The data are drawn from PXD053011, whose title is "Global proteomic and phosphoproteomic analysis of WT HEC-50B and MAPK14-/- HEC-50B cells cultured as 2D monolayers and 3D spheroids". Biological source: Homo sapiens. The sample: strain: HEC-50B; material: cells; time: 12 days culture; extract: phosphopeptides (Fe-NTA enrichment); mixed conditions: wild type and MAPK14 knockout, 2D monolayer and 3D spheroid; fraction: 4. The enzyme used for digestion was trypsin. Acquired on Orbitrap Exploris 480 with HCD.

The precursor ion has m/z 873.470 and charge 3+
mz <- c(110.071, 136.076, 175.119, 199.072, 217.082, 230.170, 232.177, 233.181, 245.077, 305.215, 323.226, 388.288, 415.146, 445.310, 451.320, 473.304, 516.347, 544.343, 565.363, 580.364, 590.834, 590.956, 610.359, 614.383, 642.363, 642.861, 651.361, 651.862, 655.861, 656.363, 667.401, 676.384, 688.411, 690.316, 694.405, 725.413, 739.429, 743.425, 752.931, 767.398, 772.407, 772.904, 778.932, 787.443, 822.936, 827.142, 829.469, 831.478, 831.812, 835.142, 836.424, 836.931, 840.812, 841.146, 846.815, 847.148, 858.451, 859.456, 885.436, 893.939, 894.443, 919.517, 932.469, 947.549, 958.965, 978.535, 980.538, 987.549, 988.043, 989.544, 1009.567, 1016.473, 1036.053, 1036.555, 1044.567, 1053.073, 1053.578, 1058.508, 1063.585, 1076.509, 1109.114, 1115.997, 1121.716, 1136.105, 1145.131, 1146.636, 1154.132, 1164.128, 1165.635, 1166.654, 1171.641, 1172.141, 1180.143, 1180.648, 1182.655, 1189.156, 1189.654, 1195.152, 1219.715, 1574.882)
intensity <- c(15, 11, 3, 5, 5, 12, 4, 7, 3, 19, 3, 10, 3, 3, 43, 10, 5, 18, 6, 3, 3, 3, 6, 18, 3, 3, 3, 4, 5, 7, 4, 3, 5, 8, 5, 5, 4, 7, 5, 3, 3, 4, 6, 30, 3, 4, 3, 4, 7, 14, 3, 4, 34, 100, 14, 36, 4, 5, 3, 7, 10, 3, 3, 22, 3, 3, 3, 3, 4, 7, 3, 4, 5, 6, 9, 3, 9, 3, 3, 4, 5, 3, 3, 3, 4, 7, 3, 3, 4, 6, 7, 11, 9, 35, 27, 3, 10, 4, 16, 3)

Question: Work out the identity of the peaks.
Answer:
* 305.215 = tag ion
* 445.310 = a2
* 451.320 = y1
* 473.304 = b2
* 516.347 = a3
* 544.343 = b3
* 565.363 = y2
* 610.359 = b9++
* 651.361 = y9-H3PO4++
* 651.862 = y9-H3PO4++ isotope
* 688.411 = b10++
* 694.405 = y3
* 752.931 = b11++
* 787.443 = b12-H3PO4++
* 836.424 = b12++
* 836.931 = b12++ isotope
* 840.812 = precursor-H3PO4+++
* 932.469 = y13-NH3++
* 947.549 = y6
* 978.535 = b16-H3PO4++
* 1219.715 = b9

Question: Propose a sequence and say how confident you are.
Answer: [TMTpro]-PAAPPRPLDRES[Phospho]PGVENK[TMTpro] [confident, 99%]

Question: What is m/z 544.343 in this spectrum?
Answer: Peak at m/z 544.343, assigned b3: the first 3 residues (PAA), charge 1+.

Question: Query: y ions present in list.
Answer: y1, y2, y3 and y6.

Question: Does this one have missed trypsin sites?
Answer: Number missed: 1, directly after R10.